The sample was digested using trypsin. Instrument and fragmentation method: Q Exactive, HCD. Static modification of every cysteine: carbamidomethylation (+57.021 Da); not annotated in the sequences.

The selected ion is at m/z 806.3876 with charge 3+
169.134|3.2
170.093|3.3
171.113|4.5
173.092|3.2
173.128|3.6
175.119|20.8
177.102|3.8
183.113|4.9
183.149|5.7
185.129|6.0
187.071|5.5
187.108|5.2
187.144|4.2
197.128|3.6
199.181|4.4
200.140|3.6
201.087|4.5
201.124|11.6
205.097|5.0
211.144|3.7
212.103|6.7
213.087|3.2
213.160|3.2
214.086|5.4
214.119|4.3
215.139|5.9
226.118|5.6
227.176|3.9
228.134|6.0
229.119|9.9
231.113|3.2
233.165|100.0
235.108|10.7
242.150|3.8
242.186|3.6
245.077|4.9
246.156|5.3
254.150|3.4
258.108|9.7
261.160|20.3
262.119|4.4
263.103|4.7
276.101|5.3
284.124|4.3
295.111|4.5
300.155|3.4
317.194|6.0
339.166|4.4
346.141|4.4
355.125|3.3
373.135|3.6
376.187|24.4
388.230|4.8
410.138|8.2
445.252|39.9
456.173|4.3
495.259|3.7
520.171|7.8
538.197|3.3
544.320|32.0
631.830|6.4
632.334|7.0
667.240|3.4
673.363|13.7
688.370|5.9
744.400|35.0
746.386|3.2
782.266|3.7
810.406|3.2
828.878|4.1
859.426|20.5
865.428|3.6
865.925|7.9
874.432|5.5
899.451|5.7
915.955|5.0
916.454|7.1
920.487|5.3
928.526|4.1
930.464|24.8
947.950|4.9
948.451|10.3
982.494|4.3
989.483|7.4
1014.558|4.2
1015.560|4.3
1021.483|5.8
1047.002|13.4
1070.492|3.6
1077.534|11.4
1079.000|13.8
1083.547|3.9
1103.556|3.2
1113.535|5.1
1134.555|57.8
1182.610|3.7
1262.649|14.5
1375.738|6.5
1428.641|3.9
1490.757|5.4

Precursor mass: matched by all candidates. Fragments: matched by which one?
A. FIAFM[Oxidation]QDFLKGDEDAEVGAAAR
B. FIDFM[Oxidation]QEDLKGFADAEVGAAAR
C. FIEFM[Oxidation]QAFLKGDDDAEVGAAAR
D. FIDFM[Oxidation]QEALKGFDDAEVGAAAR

The answer is B.

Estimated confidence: 0.99
Fragment matches:
y1 +R: 175.119
y2 +A: 246.156
y3 +A: 317.194
y4 +A: 388.230
y5 +G: 445.252
y6 +V: 544.320
y7 +E: 673.363
y8 +A: 744.400
y9 +D: 859.426
y10 +A: 930.464
y11 +F: 1077.534
y12 +G: 1134.555
y13 +K: 1262.649
y13^2+: 631.830
y14 +L: 1375.738
y14^2+: 688.370
y15 +D: 1490.757
y16^2+ +E: 810.406
y17^2+ +Q: 874.432
y18^2+ +M[Oxidation]: 947.950
y19^2+ +F: 1021.483
y20^2+ +D: 1079.000
b2 +FI: 261.160
b3 +D: 376.187
y17-H2O^2+: 865.428
y17-NH3^2+: 865.925
y18-CH4SO^2+: 915.955
y19-CH4SO^2+: 989.483
y20-CH4SO^2+: 1047.002
y20-NH3^2+: 1070.492
a2: 233.165
internal-AE-CO: 173.092
internal-GF-CO: 177.102
internal-AD: 187.071
internal-AE: 201.087
internal-ID-CO: 201.124
internal-GF: 205.097
internal-AAA: 214.119
internal-VGA: 228.134
internal-ID: 229.119
internal-DF-CO: 235.108
internal-LK: 242.186
internal-ED: 245.077
internal-QE: 258.108
internal-DF: 263.103
internal-M[Oxidation]Q: 276.101
internal-FM[Oxidation]: 295.111
internal-AEV: 300.155
internal-QED-H2O: 355.125
internal-QED: 373.135
internal-DFM[Oxidation]: 410.138
internal-M[Oxidation]QED: 520.171
internal-DFM[Oxidation]Q: 538.197
y13^2+ 13C: 632.334
y18-CH4SO^2+ 13C: 916.454
y18^2+ 13C: 948.451